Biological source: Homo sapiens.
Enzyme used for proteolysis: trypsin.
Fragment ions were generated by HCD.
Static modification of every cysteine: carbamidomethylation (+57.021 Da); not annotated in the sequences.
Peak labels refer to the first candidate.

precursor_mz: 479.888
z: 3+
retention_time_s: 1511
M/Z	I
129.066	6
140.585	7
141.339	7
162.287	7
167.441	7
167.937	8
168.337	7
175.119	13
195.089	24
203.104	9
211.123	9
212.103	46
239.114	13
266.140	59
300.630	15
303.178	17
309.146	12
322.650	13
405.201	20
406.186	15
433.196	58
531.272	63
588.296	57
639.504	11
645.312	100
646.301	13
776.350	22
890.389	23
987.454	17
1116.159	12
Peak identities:
175.119  y1
303.178  y2
531.272  y4
266.140  y4(2+)
588.296  y5
645.312  y6
776.350  y7
890.389  y8
987.454  y9
239.114  b2-18
433.196  b4-18
322.650  b6-18(2+)
195.089  int(GH)
212.103  int(PN)
406.186  int(GHPN)
Peptide: QQGHPNMGGPMQR (confident, 99%)
Modified residues: none; Molecular formula: C57H92N22O18S2; Calculated monoisotopic mass: 1436.6401 Da; Matched intensity: 78%; Organism: Homo sapiens; Precursor neutral mass: 1436.642 Da; Residues the ladder does not order: Q1-H4, P10-M11